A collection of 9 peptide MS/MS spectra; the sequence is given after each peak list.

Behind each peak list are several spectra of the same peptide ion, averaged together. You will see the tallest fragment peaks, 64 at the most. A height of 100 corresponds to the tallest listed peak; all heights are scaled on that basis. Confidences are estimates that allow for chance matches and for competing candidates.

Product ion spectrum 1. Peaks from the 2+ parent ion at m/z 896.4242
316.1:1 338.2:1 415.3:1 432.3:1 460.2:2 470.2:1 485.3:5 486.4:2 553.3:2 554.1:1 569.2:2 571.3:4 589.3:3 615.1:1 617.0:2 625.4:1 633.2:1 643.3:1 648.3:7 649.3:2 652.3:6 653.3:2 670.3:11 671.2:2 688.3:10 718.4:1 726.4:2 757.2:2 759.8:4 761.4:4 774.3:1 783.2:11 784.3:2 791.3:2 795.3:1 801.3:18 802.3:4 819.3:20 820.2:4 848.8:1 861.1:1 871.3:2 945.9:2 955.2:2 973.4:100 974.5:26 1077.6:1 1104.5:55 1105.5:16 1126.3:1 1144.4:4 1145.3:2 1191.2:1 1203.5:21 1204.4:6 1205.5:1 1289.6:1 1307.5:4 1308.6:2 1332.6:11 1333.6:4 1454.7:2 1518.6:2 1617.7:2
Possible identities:
1. TTAWEVMPDLYFYR 99%
PTMs: none
What each peak is:
316.1 1 ?
338.2 1 y2
415.3 1 ?
432.3 1 ?
460.2 2 ?
470.2 1 ?
485.3 5 y3
486.4 2 y3 iso1
553.3 2 ?
554.1 1 ?
569.2 2 ?
571.3 4 b5-18
589.3 3 b5
615.1 1 ?
617.0 2 ?
625.4 1 ?
633.2 1 ?
643.3 1 ?
648.3 7 y4
649.3 2 y4 iso1
652.3 6 ?
653.3 2 ?
670.3 11 b6-18
671.2 2 b6-18 iso1
688.3 10 b6
718.4 1 ?
726.4 2 ?
757.2 2 ?
759.8 4 y11^2+
761.4 4 y5
774.3 1 ?
783.2 11 ?
784.3 2 ?
791.3 2 ?
795.3 1 ?
801.3 18 b7-18
802.3 4 b7-18 iso1
819.3 20 b7
820.2 4 b7 iso1
848.8 1 ?
861.1 1 ?
871.3 2 ?
945.9 2 ?
955.2 2 ?
973.4 100 y7
974.5 26 y7 iso1
1077.6 1 ?
1104.5 55 y8
1105.5 16 y8 iso1
1126.3 1 ?
1144.4 4 b10
1145.3 2 b10 iso1
1191.2 1 ?
1203.5 21 y9
1204.4 6 y9 iso1
1205.5 1 ?
1289.6 1 ?
1307.5 4 b11
1308.6 2 b11 iso1
1332.6 11 y10
1333.6 4 y10 iso1
1454.7 2 b12
1518.6 2 ?
1617.7 2 b13

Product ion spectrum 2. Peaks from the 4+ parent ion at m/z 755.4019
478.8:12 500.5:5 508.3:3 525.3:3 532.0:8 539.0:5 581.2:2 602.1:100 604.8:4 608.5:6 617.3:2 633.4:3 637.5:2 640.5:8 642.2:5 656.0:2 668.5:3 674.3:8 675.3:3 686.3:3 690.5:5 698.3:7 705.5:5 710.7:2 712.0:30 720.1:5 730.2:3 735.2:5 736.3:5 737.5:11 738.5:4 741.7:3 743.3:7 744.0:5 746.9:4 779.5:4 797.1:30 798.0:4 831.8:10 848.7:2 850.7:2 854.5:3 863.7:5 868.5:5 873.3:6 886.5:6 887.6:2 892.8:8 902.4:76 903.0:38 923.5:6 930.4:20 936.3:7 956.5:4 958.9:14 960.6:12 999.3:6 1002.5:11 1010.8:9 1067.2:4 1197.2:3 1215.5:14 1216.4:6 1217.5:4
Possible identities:
1. VLLSIC[Carbamidomethyl]SLLTDPNPDDPLVPEIAHVYK 99%
PTMs: carbamidomethylation on C6
What each peak is:
478.8 12 y8^2+
500.5 5 ?
508.3 3 b5-18
525.3 3 ?
532.0 8 ?
539.0 5 ?
581.2 2 ?
602.1 100 y16^3+
604.8 4 ?
608.5 6 ?
617.3 2 y5
633.4 3 ?
637.5 2 ?
640.5 8 ?
642.2 5 ?
656.0 2 ?
668.5 3 ?
674.3 8 ?
675.3 3 ?
686.3 3 b6
690.5 5 ?
698.3 7 ?
705.5 5 ?
710.7 2 ?
712.0 30 y19^3+
720.1 5 ?
730.2 3 ?
735.2 5 ?
736.3 5 ?
737.5 11 ?
738.5 4 ?
741.7 3 ?
743.3 7 ?
744.0 5 ?
746.9 4 ?
779.5 4 ?
797.1 30 y14^2+
798.0 4 ?
831.8 10 y22^3+
848.7 2 ?
850.7 2 ?
854.5 3 ?
863.7 5 ?
868.5 5 ?
873.3 6 ?
886.5 6 b8
887.6 2 b8 iso1
892.8 8 ?
902.4 76 y16^2+
903.0 38 ?
923.5 6 ?
930.4 20 y25-18^3+
936.3 7 ?
956.5 4 y8
958.9 14 ?
960.6 12 ?
999.3 6 ?
1002.5 11 ?
1010.8 9 y18^2+
1067.2 4 y19^2+
1197.2 3 ?
1215.5 14 b11
1216.4 6 b11 iso1
1217.5 4 ?

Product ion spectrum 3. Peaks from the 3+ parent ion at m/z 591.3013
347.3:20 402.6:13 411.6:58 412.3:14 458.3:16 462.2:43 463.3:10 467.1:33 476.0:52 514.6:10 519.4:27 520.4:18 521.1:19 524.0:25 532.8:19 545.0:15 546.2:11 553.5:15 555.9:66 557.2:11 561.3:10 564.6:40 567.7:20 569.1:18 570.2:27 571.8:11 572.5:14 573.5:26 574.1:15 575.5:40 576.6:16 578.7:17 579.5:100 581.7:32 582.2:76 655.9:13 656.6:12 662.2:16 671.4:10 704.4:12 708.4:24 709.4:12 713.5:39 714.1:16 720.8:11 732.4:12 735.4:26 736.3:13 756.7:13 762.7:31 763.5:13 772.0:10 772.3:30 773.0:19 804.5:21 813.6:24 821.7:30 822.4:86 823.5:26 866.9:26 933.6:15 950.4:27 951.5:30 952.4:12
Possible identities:
1. TQHIVELESC[Carbamidomethyl]IDSLK 99%
PTMs: carbamidomethylation on C10
What each peak is:
347.3 20 y3
402.6 13 ?
411.6 58 b7^2+ or y7^2+
412.3 14 ?
458.3 16 ?
462.2 43 y4
463.3 10 y4 iso1
467.1 33 ?
476.0 52 b8^2+
514.6 10 ?
519.4 27 b9^2+
520.4 18 ?
521.1 19 ?
524.0 25 ?
532.8 19 y9^2+
545.0 15 ?
546.2 11 ?
553.5 15 ?
555.9 66 ?
557.2 11 ?
561.3 10 b5-18
564.6 40 ?
567.7 20 ?
569.1 18 ?
570.2 27 ?
571.8 11 ?
572.5 14 ?
573.5 26 ?
574.1 15 ?
575.5 40 y5
576.6 16 y5 iso1
578.7 17 ?
579.5 100 b5
581.7 32 ?
582.2 76 ?
655.9 13 b11^2+
656.6 12 ?
662.2 16 ?
671.4 10 ?
704.4 12 ?
708.4 24 b6
709.4 12 b6 iso1
713.5 39 b12^2+
714.1 16 ?
720.8 11 ?
732.4 12 ?
735.4 26 y6
736.3 13 y6 iso1
756.7 13 ?
762.7 31 ?
763.5 13 ?
772.0 10 y13^2+
772.3 30 ?
773.0 19 ?
804.5 21 ?
813.6 24 b14^2+
821.7 30 ?
822.4 86 y7
823.5 26 y7 iso1
866.9 26 ?
933.6 15 ?
950.4 27 b8
951.5 30 y8
952.4 12 y8 iso1

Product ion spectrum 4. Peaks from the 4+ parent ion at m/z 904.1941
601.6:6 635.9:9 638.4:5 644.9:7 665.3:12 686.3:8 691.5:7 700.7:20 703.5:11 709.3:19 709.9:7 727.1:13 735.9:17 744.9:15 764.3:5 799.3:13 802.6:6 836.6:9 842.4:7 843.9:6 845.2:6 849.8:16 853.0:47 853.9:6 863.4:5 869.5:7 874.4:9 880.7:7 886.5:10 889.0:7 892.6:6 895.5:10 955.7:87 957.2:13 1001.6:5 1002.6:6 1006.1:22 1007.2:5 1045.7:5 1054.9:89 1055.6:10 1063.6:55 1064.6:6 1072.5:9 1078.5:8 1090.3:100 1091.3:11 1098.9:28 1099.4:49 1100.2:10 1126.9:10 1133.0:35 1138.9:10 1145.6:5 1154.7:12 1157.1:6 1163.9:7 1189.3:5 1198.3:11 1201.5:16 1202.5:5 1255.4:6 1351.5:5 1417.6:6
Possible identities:
1. TVYVEHDIDESEADTPSVDFILQDPAVPIKDR 90%
PTMs: none
What each peak is:
601.6 6 ?
635.9 9 ?
638.4 5 ?
644.9 7 b11^2+
665.3 12 ?
686.3 8 ?
691.5 7 ?
700.7 20 ?
703.5 11 ?
709.3 19 ?
709.9 7 ?
727.1 13 y6 or y20-18^3+
735.9 17 ?
744.9 15 b13^2+
764.3 5 ?
799.3 13 ?
802.6 6 ?
836.6 9 ?
842.4 7 ?
843.9 6 ?
845.2 6 ?
849.8 16 ?
853.0 47 b15^2+
853.9 6 ?
863.4 5 y15^2+
869.5 7 ?
874.4 9 ?
880.7 7 ?
886.5 10 y24^3+
889.0 7 ?
892.6 6 ?
895.5 10 y8
955.7 87 y17^2+
957.2 13 b8
1001.6 5 ?
1002.6 6 ?
1006.1 22 y18^2+
1007.2 5 ?
1045.7 5 ?
1054.9 89 ?
1055.6 10 ?
1063.6 55 y19^2+
1064.6 6 ?
1072.5 9 b9
1078.5 8 ?
1090.3 100 ?
1091.3 11 ?
1098.9 28 ?
1099.4 49 y20^2+
1100.2 10 ?
1126.9 10 ?
1133.0 35 ?
1138.9 10 ?
1145.6 5 ?
1154.7 12 y21-18^2+
1157.1 6 ?
1163.9 7 ?
1189.3 5 ?
1198.3 11 ?
1201.5 16 b10
1202.5 5 b10 iso1
1255.4 6 ?
1351.5 5 ?
1417.6 6 b12

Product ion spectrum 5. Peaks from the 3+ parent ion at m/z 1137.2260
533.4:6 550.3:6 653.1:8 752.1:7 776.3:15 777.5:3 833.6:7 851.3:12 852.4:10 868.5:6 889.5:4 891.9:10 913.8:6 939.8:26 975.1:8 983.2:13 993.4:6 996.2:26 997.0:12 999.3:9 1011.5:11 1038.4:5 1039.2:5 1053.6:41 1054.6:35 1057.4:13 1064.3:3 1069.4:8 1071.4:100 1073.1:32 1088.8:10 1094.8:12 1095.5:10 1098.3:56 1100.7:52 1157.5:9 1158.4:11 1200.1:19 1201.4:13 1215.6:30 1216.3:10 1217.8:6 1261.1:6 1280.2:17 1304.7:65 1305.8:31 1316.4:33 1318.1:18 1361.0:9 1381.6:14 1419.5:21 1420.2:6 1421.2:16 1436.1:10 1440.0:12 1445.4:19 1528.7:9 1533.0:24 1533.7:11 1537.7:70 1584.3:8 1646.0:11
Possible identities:
1. VVHWEEAC[Carbamidomethyl]GFPDVTHIIDFGPGGISGVGSLTR 90%
PTMs: carbamidomethylation on C8
What each peak is:
533.4 6 y5
550.3 6 ?
653.1 8 y14^2+
752.1 7 ?
776.3 15 y8
777.5 3 ?
833.6 7 b7-18
851.3 12 b7
852.4 10 ?
868.5 6 ?
889.5 4 y9
891.9 10 y18^2+
913.8 6 ?
939.8 26 b16^2+
975.1 8 ?
983.2 13 y20-18^2+
993.4 6 b8-18
996.2 26 b17^2+
997.0 12 ?
999.3 9 ?
1011.5 11 b8
1038.4 5 ?
1039.2 5 ?
1053.6 41 b18^2+
1054.6 35 ?
1057.4 13 ?
1064.3 3 ?
1069.4 8 ?
1071.4 100 y30^3+
1073.1 32 ?
1088.8 10 ?
1094.8 12 ?
1095.5 10 ?
1098.3 56 y22^2+
1100.7 52 y12
1157.5 9 y13
1158.4 11 ?
1200.1 19 y24^2+
1201.4 13 ?
1215.6 30 b10
1216.3 10 ?
1217.8 6 ?
1261.1 6 b23^2+
1280.2 17 y25^2+
1304.7 65 y14
1305.8 31 y14 iso1
1316.4 33 ?
1318.1 18 b24^2+
1361.0 9 b25^2+
1381.6 14 ?
1419.5 21 ?
1420.2 6 ?
1421.2 16 ?
1436.1 10 ?
1440.0 12 ?
1445.4 19 ?
1528.7 9 ?
1533.0 24 y16
1533.7 11 ?
1537.7 70 y29^2+
1584.3 8 ?
1646.0 11 y17

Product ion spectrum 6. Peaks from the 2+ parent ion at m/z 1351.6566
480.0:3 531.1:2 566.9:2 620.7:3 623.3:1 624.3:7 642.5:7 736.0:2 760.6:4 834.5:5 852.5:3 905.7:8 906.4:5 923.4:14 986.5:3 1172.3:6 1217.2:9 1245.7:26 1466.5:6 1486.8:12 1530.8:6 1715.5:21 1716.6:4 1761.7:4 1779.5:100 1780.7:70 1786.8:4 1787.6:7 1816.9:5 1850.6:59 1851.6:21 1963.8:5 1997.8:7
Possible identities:
1. VLGSVGEPIAPESFM[Oxidation]WYYEVVGEK 90%
PTMs: oxidation on M15
What each peak is:
480.0 3 ?
531.1 2 y5
566.9 2 ?
620.7 3 ?
623.3 1 ?
624.3 7 b7-18
642.5 7 ?
736.0 2 ?
760.6 4 ?
834.5 5 b9-18
852.5 3 b9
905.7 8 ?
906.4 5 b10-17
923.4 14 b10
986.5 3 y8
1172.3 6 y9
1217.2 9 y21^2+
1245.7 26 y22^2+
1466.5 6 y11
1486.8 12 ?
1530.8 6 b15
1715.5 21 ?
1716.6 4 ?
1761.7 4 y14-18
1779.5 100 y14
1780.7 70 y14 iso1
1786.8 4 ?
1787.6 7 ?
1816.9 5 ?
1850.6 59 y15
1851.6 21 y15 iso1
1963.8 5 y16
1997.8 7 ?

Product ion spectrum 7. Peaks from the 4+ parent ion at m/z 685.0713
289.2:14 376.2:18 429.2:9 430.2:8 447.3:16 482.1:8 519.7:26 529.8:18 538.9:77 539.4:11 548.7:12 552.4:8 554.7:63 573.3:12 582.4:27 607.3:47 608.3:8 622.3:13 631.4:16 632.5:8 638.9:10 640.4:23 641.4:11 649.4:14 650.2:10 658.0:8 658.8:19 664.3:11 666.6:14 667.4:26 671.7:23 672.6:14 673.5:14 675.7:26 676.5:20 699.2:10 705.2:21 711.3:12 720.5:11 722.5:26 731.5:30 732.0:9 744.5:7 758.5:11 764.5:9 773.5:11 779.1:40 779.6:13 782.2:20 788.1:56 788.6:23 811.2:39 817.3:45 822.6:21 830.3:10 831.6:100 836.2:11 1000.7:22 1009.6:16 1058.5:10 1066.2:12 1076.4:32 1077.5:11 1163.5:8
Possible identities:
1. TSHYGHTGYVSAVTISPDGSLC[Carbamidomethyl]ASGGR 90%
PTMs: carbamidomethylation on C22
What each peak is:
289.2 14 y3
376.2 18 y4
429.2 9 y5-18
430.2 8 ?
447.3 16 y5
482.1 8 ?
519.7 26 ?
529.8 18 ?
538.9 77 y11^2+
539.4 11 ?
548.7 12 ?
552.4 8 b10^2+
554.7 63 b16^3+
573.3 12 ?
582.4 27 y12^2+
607.3 47 y6
608.3 8 y6 iso1
622.3 13 ?
631.4 16 b12^2+
632.5 8 ?
638.9 10 y13^2+
640.4 23 ?
641.4 11 ?
649.4 14 ?
650.2 10 ?
658.0 8 ?
658.8 19 ?
664.3 11 ?
666.6 14 ?
667.4 26 ?
671.7 23 ?
672.6 14 ?
673.5 14 ?
675.7 26 ?
676.5 20 ?
699.2 10 ?
705.2 21 ?
711.3 12 b21^3+
720.5 11 y7
722.5 26 b14-18^2+
731.5 30 b14^2+
732.0 9 ?
744.5 7 y23-18^3+
758.5 11 ?
764.5 9 ?
773.5 11 ?
779.1 40 b15-18^2+
779.6 13 ?
782.2 20 ?
788.1 56 b15^2+
788.6 23 ?
811.2 39 ?
817.3 45 b24^3+
822.6 21 b16-18^2+
830.3 10 ?
831.6 100 b16^2+
836.2 11 ?
1000.7 22 b20-18^2+
1009.6 16 b20^2+
1058.5 10 y11-18
1066.2 12 b21^2+
1076.4 32 y11
1077.5 11 y11 iso1
1163.5 8 y12

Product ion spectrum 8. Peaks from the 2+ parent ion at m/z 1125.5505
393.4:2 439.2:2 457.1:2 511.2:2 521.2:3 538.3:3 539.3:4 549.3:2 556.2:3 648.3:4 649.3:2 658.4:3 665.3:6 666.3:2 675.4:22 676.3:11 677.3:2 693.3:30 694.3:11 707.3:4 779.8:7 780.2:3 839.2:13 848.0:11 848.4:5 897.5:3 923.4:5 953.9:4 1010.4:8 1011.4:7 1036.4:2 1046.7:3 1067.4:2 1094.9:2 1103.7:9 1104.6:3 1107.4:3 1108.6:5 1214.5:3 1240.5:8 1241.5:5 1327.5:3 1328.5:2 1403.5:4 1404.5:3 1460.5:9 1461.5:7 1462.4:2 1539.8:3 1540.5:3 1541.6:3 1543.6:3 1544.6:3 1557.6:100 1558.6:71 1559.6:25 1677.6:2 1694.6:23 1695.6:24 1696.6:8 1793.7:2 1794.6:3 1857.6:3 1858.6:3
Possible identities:
1. TGANLVHPGYGFLSENAEFAR 99%
PTMs: none
What each peak is:
393.4 2 ?
439.2 2 b5-18
457.1 2 b5
511.2 2 ?
521.2 3 ?
538.3 3 b6-18
539.3 4 b6-17
549.3 2 ?
556.2 3 b6
648.3 4 ?
649.3 2 ?
658.4 3 ?
665.3 6 a7
666.3 2 ?
675.4 22 b7-18
676.3 11 ?
677.3 2 ?
693.3 30 b7
694.3 11 b7 iso1
707.3 4 y6
779.8 7 ?
780.2 3 ?
839.2 13 y15-18^2+ or y15-17^2+
848.0 11 y15^2+
848.4 5 ?
897.5 3 y16^2+
923.4 5 y8
953.9 4 y17^2+
1010.4 8 b10
1011.4 7 ?
1036.4 2 y9
1046.7 3 ?
1067.4 2 b11
1094.9 2 ?
1103.7 9 ?
1104.6 3 ?
1107.4 3 ?
1108.6 5 ?
1214.5 3 b12
1240.5 8 y11
1241.5 5 y11 iso1
1327.5 3 b13
1328.5 2 b13 iso1
1403.5 4 y12
1404.5 3 y12 iso1
1460.5 9 y13
1461.5 7 y13 iso1
1462.4 2 ?
1539.8 3 ?
1540.5 3 ?
1541.6 3 ?
1543.6 3 b15
1544.6 3 b15 iso1
1557.6 100 y14
1558.6 71 y14 iso1
1559.6 25 ?
1677.6 2 y15-17
1694.6 23 y15
1695.6 24 y15 iso1
1696.6 8 ?
1793.7 2 y16
1794.6 3 ?
1857.6 3 ?
1858.6 3 ?

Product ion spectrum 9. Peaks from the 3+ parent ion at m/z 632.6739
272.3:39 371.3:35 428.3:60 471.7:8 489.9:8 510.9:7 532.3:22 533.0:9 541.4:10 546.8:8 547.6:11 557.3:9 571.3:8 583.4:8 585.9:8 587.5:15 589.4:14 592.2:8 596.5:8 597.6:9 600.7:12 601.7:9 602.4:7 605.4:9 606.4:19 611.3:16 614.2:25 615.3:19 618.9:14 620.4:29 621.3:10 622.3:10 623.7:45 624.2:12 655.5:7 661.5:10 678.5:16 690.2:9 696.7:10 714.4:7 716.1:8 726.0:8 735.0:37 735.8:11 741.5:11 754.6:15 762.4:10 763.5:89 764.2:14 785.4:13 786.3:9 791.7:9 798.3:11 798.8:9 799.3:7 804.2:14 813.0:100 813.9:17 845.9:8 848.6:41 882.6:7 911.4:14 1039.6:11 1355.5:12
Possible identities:
1. TVITGDPNLSLDELGVPR 99%
PTMs: none
What each peak is:
272.3 39 y2
371.3 35 y3
428.3 60 y4
471.7 8 ?
489.9 8 ?
510.9 7 ?
532.3 22 ?
533.0 9 ?
541.4 10 y5
546.8 8 ?
547.6 11 b11-18^2+
557.3 9 ?
571.3 8 ?
583.4 8 ?
585.9 8 ?
587.5 15 b6
589.4 14 ?
592.2 8 ?
596.5 8 ?
597.6 9 ?
600.7 12 ?
601.7 9 ?
602.4 7 ?
605.4 9 ?
606.4 19 ?
611.3 16 ?
614.2 25 b12^2+
615.3 19 ?
618.9 14 ?
620.4 29 ?
621.3 10 ?
622.3 10 ?
623.7 45 ?
624.2 12 ?
655.5 7 y12^2+
661.5 10 ?
678.5 16 b13^2+
690.2 9 ?
696.7 10 ?
714.4 7 ?
716.1 8 ?
726.0 8 b14-18^2+
735.0 37 b14^2+
735.8 11 ?
741.5 11 y14^2+
754.6 15 b15-18^2+
762.4 10 ?
763.5 89 b15^2+
764.2 14 ?
785.4 13 y7
786.3 9 ?
791.7 9 ?
798.3 11 b8
798.8 9 ?
799.3 7 ?
804.2 14 b16-18^2+
813.0 100 b16^2+
813.9 17 ?
845.9 8 ?
848.6 41 y16^2+
882.6 7 ?
911.4 14 b9
1039.6 11 ?
1355.5 12 ?

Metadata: Biological source: Schizosaccharomyces pombe. Spectra were acquired by CID fragmentation. MS2 resolution: low (0.5 m/z tolerance).